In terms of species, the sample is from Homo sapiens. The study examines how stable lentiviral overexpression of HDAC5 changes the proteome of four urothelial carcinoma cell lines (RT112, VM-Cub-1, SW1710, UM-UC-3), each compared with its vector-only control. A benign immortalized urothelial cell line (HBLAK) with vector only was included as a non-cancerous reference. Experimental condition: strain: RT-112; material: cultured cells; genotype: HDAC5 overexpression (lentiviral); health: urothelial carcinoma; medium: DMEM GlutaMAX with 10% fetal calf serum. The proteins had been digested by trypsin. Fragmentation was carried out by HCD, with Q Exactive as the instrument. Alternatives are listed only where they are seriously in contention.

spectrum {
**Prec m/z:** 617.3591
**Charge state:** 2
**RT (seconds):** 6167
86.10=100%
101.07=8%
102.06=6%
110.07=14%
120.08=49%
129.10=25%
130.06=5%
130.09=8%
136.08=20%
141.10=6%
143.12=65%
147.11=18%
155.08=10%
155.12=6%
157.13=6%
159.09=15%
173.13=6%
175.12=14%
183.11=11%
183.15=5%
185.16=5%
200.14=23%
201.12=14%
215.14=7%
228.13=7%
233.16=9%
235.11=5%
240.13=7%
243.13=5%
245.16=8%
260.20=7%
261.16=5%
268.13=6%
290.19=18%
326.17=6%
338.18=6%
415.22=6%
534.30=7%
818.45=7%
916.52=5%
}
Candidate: (cam)-LFEISDIVIK - 30%; or something else - 70%
Precursor neutral mass: 1232.704 Da
Assigned peaks: L/I immonium 86.10; E immonium 102.06; F immonium 120.08; y1-H2O 129.10; y1-NH3 130.09; a1 143.12; y1 147.11; int IS-CO 173.13; int IS-H2O 183.11; int IS 201.12; int EI-CO 215.14; int EI 243.13; y2 260.20; a2 290.19; int SDIV 415.22; y8 916.52